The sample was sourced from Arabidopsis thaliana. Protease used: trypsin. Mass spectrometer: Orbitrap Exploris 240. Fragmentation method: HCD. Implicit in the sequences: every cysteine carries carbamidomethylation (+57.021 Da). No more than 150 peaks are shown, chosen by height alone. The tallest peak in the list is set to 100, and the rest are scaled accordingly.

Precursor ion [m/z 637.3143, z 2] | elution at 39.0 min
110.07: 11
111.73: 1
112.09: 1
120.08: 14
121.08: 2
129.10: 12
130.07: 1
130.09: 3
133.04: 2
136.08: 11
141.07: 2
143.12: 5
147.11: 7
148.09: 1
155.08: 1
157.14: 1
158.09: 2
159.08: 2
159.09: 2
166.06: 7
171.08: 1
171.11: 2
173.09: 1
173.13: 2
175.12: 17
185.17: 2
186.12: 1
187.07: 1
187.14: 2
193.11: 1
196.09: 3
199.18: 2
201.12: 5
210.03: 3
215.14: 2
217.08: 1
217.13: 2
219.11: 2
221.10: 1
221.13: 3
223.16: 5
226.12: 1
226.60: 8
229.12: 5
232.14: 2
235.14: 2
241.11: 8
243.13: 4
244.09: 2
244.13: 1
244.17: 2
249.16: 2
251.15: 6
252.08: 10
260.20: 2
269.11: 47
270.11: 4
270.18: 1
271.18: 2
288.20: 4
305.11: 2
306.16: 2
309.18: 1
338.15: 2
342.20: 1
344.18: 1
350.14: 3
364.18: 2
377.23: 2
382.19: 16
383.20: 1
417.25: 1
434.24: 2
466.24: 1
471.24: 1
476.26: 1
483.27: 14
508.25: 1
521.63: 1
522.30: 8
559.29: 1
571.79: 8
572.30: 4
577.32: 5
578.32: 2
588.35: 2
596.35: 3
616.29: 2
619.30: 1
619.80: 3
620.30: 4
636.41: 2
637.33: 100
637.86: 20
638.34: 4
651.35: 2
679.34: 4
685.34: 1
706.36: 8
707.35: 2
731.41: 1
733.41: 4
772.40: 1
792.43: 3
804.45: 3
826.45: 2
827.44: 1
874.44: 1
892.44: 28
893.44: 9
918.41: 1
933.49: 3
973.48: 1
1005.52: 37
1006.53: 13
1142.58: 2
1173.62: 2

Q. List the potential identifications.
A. MHLWETGIMR
Probability correct: 0.99
Competing matches: -

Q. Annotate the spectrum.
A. 269.11 b2 | 1005.52 y8 | 892.44 y7 | 175.12 y1 | 382.19 b3 | 1006.53 y8 iso1 | 110.07 imm(H) | 893.44 y7 iso1 | 571.79 y9++ | 706.36 y6 | 241.11 a2 | 251.15 int(HL) | 577.32 y5 | 223.16 int(HL-CO) | 143.12 int(GI-CO) | 270.11 b2 iso1 | 171.11 int(GI) | 306.16 y2 | 141.07 int(TG-H2O) | 364.18 b3-H2O | 159.08 int(TG) | 1142.58 y9 | 578.32 y5 iso1 | 159.09 imm(W) | 158.09 y1-NH3 | 476.26 y4 | 383.20 b3 iso1 | 874.44 y7-H2O | 112.09 imm(R-NH3)
Probable co-eluting peptide: DLLEAHIPPGGR/2 at m/z 637.85, with 229.12 b2 | 232.14 y2 | 483.27 y5 | 596.35 y6 | 679.34 b6 | 733.41 y7 | 792.43 b7 | 804.45 y8 | 933.49 y9